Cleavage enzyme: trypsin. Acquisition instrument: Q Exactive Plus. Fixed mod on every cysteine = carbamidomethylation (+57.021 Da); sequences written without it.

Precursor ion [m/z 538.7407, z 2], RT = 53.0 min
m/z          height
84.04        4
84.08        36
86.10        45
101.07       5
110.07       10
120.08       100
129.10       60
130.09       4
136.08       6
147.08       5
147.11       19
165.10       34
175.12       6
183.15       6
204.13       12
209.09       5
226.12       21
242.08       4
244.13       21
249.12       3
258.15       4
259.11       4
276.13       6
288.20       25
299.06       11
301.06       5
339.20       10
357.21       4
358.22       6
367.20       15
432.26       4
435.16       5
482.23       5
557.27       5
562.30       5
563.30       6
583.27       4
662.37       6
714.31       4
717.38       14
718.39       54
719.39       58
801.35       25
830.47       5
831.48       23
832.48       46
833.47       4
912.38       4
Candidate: FQSMTDYGK 99%
Calculated monoisotopic mass: 1075.4644 Da; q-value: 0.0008; Order taken from the database: F1-Q2
Labelled peaks:
* 84.04 = immonium Q-NH3
* 84.08 = immonium K-NH3
* 101.07 = immonium Q
* 120.08 = immonium F
* 129.10 = y1-H2O
* 130.09 = y1-NH3
* 136.08 = immonium Y
* 147.11 = y1
* 204.13 = y2
* 259.11 = b2-NH3
* 276.13 = b2
* 367.20 = y3
* 435.16 = int. SMTD
* 482.23 = y4
* 583.27 = y5
* 714.31 = y6
* 801.35 = y7
* 912.38 = y8-NH3